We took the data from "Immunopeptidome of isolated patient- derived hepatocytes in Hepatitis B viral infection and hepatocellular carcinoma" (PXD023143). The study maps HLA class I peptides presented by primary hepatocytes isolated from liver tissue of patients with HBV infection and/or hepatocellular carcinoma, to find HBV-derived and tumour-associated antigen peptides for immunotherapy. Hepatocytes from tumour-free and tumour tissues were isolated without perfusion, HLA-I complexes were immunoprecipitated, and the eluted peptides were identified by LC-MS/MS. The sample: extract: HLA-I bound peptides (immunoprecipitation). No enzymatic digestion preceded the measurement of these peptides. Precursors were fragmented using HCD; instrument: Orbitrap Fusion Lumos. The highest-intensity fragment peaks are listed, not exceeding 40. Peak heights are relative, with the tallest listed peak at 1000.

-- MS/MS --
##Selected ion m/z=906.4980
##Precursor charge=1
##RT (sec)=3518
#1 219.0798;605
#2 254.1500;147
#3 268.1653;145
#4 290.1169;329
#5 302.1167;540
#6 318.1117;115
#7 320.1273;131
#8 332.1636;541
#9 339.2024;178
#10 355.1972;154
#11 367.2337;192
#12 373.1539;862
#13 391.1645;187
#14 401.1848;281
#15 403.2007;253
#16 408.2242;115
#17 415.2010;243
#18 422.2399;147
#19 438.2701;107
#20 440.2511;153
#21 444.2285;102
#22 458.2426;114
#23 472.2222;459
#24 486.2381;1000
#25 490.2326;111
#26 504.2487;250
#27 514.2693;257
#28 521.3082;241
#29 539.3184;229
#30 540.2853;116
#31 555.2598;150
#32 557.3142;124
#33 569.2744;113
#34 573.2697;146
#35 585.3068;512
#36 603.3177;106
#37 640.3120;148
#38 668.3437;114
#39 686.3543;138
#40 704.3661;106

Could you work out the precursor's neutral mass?
905.491 Da = 1 × (m/z − 1.00728).

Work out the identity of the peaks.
{"b3-CH4SO": 268.1653, "internal-AM(ox)A": 290.1169, "internal-M(ox)AT-H2O": 302.1167, "internal-M(ox)AT": 320.1273, "b3": 332.1636, "b4-CH4SO": 339.2024, "internal-AM(ox)AT": 391.1645, "b4": 403.2007, "b5-CH4SO": 440.2511, "b5-H2O": 486.2381, "b5": 504.2487, "b6-CH4SO": 539.3184, "b6-H2O": 585.3068, "b6": 603.3177, "b7-H2O": 686.3543, "b7": 704.3661}

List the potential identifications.
1) IAM(ox)ATVTAL [99%]

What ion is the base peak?
Peak at m/z 486.2381, assigned b5-H2O: the first 5 residues (IAMAT), charge 1+ after loss of water.

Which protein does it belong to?
Fructose-bisphosphate aldolase C (ALDOC, P09972), residues 249 to 257 (shared; other genes: 1).

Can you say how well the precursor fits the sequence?
The calculated m/z comes out at 906.4965, for an error of +1.7 ppm.